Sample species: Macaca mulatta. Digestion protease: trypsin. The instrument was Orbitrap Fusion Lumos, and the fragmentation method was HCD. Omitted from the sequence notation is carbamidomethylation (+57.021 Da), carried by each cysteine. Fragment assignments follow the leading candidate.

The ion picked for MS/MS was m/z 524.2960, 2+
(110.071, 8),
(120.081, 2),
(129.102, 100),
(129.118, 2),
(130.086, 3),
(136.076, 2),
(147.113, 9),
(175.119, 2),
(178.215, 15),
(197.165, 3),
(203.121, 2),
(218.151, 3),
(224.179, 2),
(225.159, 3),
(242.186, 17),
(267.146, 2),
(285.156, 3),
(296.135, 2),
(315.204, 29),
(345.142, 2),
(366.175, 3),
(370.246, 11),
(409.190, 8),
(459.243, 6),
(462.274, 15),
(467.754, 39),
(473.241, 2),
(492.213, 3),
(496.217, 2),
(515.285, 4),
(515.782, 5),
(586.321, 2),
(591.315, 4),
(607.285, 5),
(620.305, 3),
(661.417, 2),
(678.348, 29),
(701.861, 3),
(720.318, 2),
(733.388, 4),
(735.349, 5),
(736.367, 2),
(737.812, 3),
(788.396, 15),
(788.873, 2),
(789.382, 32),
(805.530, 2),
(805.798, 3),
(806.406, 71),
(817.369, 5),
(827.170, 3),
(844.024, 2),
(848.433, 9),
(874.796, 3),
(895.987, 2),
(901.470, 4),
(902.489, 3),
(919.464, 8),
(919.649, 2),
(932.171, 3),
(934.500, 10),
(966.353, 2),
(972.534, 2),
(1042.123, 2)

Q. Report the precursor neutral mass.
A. 1046.577 Da [(m/z − 1.00728) × 2].

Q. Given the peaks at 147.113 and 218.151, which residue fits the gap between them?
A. It works out to 71.038, which fits alanine (A) (residue mass 71.037).

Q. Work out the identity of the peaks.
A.
120.08 → imm. F
129.10 → y1-H2O
130.09 → y1-NH3
147.11 → y1
218.15 → y2
224.18 → b2-H2O
225.16 → b2-NH3
242.19 → b2
315.20 → y3
345.14 → int(QSE)
370.25 → b3
459.24 → y8-NH3^2
462.27 → y4
467.75 → y8^2
492.21 → int(QSEF)
515.78 → p-NH3^2
586.32 → b5
591.32 → y5
678.35 → y6
733.39 → b6
788.40 → y7-H2O
789.38 → y7-NH3
806.41 → y7
934.50 → y8

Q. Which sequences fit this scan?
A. IKQSEFPAK
Assignment confidence: 0.99

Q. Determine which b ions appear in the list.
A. b2, b3, b5 and b6.